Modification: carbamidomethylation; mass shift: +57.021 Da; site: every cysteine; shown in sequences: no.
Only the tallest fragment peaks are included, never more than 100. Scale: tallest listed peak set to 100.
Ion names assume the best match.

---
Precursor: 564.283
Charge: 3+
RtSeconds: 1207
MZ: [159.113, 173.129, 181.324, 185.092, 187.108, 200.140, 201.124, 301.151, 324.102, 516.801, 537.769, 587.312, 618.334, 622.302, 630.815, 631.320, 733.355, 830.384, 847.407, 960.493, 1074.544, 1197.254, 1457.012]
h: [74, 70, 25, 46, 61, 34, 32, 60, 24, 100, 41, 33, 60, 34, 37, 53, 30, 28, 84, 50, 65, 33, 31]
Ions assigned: int(VS-28) at 159.113; int(TV-28) at 173.129; int(VS) at 187.108; int(TV) at 201.124; y5-17(2+) at 301.151; y9(2+) at 537.769; y10(2+) at 587.312; y5 at 618.334; y11-17(2+) at 622.302; y11(2+) at 630.815; y11(2+)+i at 631.320; y6 at 733.355; y7-17 at 830.384; y7 at 847.407; y8 at 960.493; y9 at 1074.544
Leading candidate: ETTVSVNINDSNNRK
Match probability: 99%
Molecular formula: C67H115N23O28
Bonds covered: 7 of 14
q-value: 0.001

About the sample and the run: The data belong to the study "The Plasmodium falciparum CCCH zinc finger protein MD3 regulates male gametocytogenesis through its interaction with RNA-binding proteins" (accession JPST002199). Sample details: organism: Plasmodium falciparum. Enzymatic digestion was performed using trypsin. Fragmentation mode: HCD.